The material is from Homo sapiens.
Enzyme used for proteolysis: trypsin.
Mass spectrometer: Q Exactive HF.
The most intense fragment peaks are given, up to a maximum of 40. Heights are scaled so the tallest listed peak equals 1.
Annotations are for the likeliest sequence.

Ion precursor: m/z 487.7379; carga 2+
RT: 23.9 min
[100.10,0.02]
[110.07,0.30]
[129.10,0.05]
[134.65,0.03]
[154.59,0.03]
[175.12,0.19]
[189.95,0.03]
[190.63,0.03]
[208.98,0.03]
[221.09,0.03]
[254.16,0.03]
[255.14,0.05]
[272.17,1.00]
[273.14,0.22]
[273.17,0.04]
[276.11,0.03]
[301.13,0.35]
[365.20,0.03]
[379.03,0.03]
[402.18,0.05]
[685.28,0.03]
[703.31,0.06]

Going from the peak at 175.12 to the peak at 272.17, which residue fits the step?
A difference of 97.05 is observed; it matches proline (P), residue mass 97.05.

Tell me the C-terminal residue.
R, arginine.

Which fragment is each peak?
imm. H = 110.07 | y1 = 175.12 | y2-H2O = 254.16 | y2-NH3 = 255.14 | y2 = 272.17 | a2 = 273.14 | b2 = 301.13 | b3 = 402.18 | b6 = 703.31

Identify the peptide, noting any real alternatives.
{"HYTVSDPR": 0.98}

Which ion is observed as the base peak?
At m/z 272.17: y2, corresponding to the last 2 residues (PR), charge 1+.

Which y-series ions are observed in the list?
y1 and y2.

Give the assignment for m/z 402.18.
At m/z 402.18 the ion is b3, which denotes the first 3 residues (HYT), charge 1+.